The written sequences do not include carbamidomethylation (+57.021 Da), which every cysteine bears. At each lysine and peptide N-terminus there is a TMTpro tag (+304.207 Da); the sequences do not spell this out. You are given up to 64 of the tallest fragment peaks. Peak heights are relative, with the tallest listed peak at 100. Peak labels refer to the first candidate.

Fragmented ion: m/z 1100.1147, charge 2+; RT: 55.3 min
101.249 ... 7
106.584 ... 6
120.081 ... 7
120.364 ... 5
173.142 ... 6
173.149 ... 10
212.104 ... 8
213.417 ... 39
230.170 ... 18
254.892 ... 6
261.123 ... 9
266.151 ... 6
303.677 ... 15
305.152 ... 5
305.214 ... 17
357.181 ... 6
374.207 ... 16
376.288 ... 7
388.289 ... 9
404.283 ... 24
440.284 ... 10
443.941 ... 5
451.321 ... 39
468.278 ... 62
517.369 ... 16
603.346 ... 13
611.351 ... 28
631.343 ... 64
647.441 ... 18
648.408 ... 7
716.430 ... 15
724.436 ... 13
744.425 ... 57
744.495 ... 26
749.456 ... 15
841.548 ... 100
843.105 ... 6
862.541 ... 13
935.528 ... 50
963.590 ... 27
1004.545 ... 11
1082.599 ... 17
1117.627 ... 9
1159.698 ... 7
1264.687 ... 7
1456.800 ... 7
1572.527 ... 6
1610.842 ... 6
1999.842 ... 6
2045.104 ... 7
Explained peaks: 451.321 [y1 +K], 611.351 [y2 +C], 724.436 [y3 +I], 935.528 [y5 +PN], 1082.599 [y6 +F], 468.278 [b1 +Y], 631.343 [b2 +Y], 744.425 [b3 +L], 1004.545 [b5 +PY], 1117.627 [b6 +I], 1264.687 [b7 +F], 440.284 [a1], 603.346 [a2], 716.430 [a3], 212.104 [int(PN)], 261.123 [int(PY)], 374.207 [int(YLP)], 120.081 [immonium F], 305.214 [cleaved tag]
Peptide matches:
1. YYLPYIFPNICK 0.99
Elemental formula: C95[13C]14H161N17[15N]4O24S
Matched intensity: 51%
Bonds covered: 9 of 11
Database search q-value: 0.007
Taxon: Homo sapiens
Order taken from the database: P4-Y5, P8-N9

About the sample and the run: The biological material was derived from Homo sapiens. Experimental condition: material: cells; health: childhood B cell precursor acute lymphoblastic leukemia; extract: soluble protein after heat treatment; fraction: 56. Proteins were proteolysed with trypsin. Fragmentation was carried out by HCD, with Q Exactive HF as the instrument.